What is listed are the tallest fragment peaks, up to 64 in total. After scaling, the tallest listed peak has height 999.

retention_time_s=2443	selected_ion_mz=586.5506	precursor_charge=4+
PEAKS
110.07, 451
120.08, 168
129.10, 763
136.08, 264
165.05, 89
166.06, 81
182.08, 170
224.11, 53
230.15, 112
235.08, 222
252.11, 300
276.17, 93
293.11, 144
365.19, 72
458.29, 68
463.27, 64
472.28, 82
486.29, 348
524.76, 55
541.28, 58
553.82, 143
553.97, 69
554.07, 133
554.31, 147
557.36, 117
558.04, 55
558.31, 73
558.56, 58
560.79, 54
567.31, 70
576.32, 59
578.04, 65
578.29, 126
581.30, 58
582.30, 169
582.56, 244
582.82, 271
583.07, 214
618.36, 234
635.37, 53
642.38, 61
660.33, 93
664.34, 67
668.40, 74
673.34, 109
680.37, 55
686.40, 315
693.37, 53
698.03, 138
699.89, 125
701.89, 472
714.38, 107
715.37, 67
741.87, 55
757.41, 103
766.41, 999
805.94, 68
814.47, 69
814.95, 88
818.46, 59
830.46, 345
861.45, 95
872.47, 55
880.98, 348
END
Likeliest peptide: NHLFHRENLPSHFKFKEY, probability 90%
Precursor mass error: +1.0 ppm; Backbone bonds with an ion: 9 of 17; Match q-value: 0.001; Protein: Phosphatidylinositol 5-phosphate 4-kinase type-2 gamma (PIP4K2C, Q8TBX8); Taxon: Homo sapiens; Observed mass: 2342.173 Da
Fragment assignments: imm. H (110.07); b2 (252.11); imm. Y (136.08); b2-17 (235.08); y1 (182.08); precursor-17^4 (582.30); imm. F (120.08); y2-18 (293.11); y16^3 (698.03); b11^2 (673.34); y5 (714.38); y6 (861.45); y15^3 (660.33); b3 (365.19); b11-18^2 (664.34); b9^2 (581.30); y17^4 (558.04); b8^2 (524.76); b12^2 (741.87); a2 (224.11)

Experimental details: Organisms in this study: Escherichia coli and Homo sapiens. Recorded for this sample: strain: A549; material: cells. Proteolytic digestion was not part of the sample preparation. The instrument was Orbitrap Exploris 480, and the fragmentation method was HCD.